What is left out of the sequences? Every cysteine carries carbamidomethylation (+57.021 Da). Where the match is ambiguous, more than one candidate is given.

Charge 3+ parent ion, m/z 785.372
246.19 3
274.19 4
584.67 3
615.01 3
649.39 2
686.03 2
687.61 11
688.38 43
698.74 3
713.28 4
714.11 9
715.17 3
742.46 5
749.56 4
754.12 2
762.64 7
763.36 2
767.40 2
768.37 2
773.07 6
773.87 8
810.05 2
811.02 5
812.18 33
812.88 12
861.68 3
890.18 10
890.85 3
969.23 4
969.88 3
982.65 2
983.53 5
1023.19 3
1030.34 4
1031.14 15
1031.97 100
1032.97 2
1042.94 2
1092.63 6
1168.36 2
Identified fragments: 698.74 [y11++], 812.18 [y13++ +VQ], 890.18 [y15++ +GV], 983.53 [y16++ +W], 1031.97 [y17++ +P], 688.38 [y17+++], 274.19 [b2-H2O+], 713.28 [b6-H2O+], 1092.63 [b18-H2O++]
Sequence: QYPWGVVQVENENHCDFVK[+6.0201] (99%)
Elemental formula: C99[13C]6H150N28O32S
Calculated mass: 2353.0893 Da
Explained intensity: 61%
Precursor neutral mass: 2353.094 Da

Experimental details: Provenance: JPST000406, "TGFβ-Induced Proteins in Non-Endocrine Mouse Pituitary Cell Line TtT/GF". In terms of species, the sample is from Mus musculus. The proteins were cleaved with trypsin. The mass spectrometer was LTQ Orbitrap. Fragment masses are of low resolution, good to about 0.5 m/z.